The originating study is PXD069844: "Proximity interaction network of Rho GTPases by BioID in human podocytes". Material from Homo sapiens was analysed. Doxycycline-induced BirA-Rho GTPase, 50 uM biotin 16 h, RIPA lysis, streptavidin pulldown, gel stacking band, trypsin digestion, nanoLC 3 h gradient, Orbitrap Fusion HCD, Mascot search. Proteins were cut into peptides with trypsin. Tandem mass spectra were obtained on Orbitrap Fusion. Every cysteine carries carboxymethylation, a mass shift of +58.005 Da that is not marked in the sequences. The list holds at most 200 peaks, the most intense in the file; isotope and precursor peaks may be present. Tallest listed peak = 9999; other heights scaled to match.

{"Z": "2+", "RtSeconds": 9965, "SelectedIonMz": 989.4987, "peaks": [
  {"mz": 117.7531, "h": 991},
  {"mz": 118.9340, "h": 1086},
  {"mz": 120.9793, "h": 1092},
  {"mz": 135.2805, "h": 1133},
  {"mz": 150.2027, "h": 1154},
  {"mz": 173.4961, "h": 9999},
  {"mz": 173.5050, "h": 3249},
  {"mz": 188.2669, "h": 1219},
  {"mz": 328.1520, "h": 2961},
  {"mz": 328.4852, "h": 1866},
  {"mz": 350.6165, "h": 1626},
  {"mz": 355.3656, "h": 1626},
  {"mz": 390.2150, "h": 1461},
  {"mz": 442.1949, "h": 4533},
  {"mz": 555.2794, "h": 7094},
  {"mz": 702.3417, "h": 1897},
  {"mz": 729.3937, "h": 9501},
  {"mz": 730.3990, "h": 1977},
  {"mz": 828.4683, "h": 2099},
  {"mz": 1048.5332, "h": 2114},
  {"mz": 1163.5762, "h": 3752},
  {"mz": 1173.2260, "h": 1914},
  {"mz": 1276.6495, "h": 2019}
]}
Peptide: [+27.9949]-EGINIFLDGYVPTENLR
P(correct): 0.90
Not ruled out: -
Modified residues: formylation on the N-terminus
Backbone bonds with an ion: 8 of 16
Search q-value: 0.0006
Source protein: ATP-binding cassette sub-family E member 1 (ABCE1, P61221)
Species: Homo sapiens
Residues the ladder does not order: E1-I3, G9-Y10, P12-R17
Explained peaks:
b3 328.15
b4 442.19
b5 555.28
b6 702.34
y6 729.39
y6 isotope 730.40
y7 828.47
y9 1048.53
y10 1163.58
y11 1276.65